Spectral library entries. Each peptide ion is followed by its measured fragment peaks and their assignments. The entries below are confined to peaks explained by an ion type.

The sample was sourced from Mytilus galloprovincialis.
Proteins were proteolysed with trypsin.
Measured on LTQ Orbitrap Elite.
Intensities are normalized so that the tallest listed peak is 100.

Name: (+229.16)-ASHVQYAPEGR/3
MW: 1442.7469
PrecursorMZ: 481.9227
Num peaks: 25
101.070 9 imm(Q)
110.071 75 imm(H)
136.075 12 imm(Y)
158.092 6 y1-NH3
175.119 11 y1
227.102 6 internal-PE
230.170 37 intact tag
232.140 28 y2
273.211 8 a1
301.207 10 b1
360.244 12 a2
388.239 61 b2
441.209 27 y4-NH3
458.236 36 y4
497.303 39 a3
507.285 12 b3-H2O
525.298 100 b3
529.273 23 y5
596.373 12 a4
624.363 24 b4
692.334 58 y6
752.430 8 b5
803.364 17 y7-NH3
820.392 38 y7
919.455 9 y8
Reliability: 99%